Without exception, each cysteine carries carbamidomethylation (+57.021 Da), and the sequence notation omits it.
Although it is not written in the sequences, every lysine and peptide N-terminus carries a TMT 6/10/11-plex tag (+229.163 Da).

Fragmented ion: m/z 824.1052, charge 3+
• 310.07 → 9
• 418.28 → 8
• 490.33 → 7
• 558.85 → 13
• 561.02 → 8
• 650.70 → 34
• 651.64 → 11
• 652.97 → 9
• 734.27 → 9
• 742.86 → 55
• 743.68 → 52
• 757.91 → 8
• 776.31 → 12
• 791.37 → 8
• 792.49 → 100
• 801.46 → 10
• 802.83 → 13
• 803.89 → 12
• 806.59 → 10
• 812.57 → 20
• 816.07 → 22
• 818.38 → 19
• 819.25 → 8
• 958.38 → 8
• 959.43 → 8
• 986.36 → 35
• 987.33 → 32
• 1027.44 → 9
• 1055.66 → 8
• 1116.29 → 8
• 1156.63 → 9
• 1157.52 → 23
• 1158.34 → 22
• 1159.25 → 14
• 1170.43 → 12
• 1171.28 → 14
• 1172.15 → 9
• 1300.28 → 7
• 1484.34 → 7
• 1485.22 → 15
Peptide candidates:
1) MGPSSSPIPSPSPSPTDSKR, probability 0.90
Modifications: only the fixed ones | Formula: C100[13C]8H178N26[15N]2O35S | Calculated mass: 2469.2939 Da | Precursor mass error: -0.1 ppm | Matched intensity: 30% | Backbone bonds with an ion: 8 of 19 | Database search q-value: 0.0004 | From protein: Protein kinase C gamma type (Prkcg, P63318) | Position in protein: 317-336 | Neutral mass: 2469.294 Da
Peak annotations: y12++ at 742.86, b8 at 986.36, y10++ at 650.70, y8++ at 558.85, b10 at 1170.43, b6 at 776.31, y4 at 734.27, y3++ at 310.07, y18++ at 1027.44, a8 at 958.38, y8 at 1116.29, y19++ at 1055.66

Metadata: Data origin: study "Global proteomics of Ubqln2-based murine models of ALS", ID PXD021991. Species listed for the study: Homo sapiens and Mus musculus. Recorded for this sample: material: hippocampus; tmt channels: Ubqln2 knockout and wild type littermates mixed; method: TMT10-plex SPS-MS3, Orbitrap Fusion; fraction: 9. Protein cleavage by trypsin. Fragmentation mode: CID. The fragment scans are low resolution (about ±0.5 m/z).